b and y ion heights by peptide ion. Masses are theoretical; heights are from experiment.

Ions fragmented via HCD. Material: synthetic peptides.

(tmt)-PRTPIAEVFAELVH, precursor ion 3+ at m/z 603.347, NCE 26
720.906,100 = b11++
156.077,94 = y1
777.448,81 = b12++
826.982,50 = b13++
656.385,19 = b10++
620.866,15 = b9++
255.145,14 = y2
547.332,14 = b8++
497.798,9 = b7++
715.377,5 = y6
368.229,4 = y3
433.276,3 = b6++
568.309,3 = y5
397.758,2 = b5++
497.272,2 = y4
814.446,2 = y7
994.588,2 = b7
1093.657,2 = b8
1014.525,1 = y9
1440.805,1 = b11

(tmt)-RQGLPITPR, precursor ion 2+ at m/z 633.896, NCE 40
391.248,100 = b5++
175.119,89 = y1
272.172,78 = y2
881.520,77 = y8
386.271,59 = b1
583.356,52 = y5
447.790,49 = b6++
684.435,42 = b4
498.314,41 = b7++
753.462,38 = y7
995.620,33 = b7
894.572,29 = b6
342.721,25 = b4++
373.219,15 = y3
571.351,12 = b3
781.488,11 = b5
696.440,8 = y6
514.330,7 = b2

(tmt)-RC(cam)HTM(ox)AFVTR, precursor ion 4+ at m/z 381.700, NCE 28
375.235,100 = y3
501.744,72 = b6++
466.226,55 = b5++
311.153,46 = b5+++
276.167,43 = y2
522.303,26 = y4
175.119,22 = y1
392.708,22 = b4++
370.692,18 = y6++
342.184,17 = b3++
575.278,14 = b7++
593.341,14 = y5
262.141,12 = b4+++
334.832,10 = b6+++
261.655,4 = y4++